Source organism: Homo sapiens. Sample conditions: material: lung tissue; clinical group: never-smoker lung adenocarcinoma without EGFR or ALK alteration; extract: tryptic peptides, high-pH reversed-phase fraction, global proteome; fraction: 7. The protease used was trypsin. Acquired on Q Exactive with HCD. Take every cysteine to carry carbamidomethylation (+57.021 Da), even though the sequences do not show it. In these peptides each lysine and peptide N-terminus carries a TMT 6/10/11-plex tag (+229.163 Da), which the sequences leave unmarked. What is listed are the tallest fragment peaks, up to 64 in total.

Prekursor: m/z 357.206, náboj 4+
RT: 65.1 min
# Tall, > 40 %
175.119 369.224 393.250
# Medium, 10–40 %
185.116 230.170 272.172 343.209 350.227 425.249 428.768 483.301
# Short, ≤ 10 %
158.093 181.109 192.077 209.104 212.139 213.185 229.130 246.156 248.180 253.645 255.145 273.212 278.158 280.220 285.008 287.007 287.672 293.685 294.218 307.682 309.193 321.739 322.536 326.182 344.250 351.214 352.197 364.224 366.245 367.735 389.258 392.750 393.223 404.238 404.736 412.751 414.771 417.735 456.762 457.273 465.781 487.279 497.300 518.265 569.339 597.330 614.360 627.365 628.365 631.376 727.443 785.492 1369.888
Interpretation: KM[Oxidation]DAHPPR
Probability correct: 0.99
Elemental formula: C56[13C]8H106N16[15N]2O16S
Calculated mass: 1424.7964 Da
Bond coverage: 7 of 7
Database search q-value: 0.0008
Residues whose order the peaks leave open: none
Peak labels: 158.093 y1-NH3; 175.119 y1; 185.116 y3 2+; 230.170 intact tag; 253.645 y4 2+; 255.145 y2-NH3; 272.172 y2; 294.218 b1 2+; 351.214 y3-H2O; 352.197 y3-NH3; 367.735 b2 2+; 369.224 y3; 425.249 b3 2+; 785.492 b3-CH4SO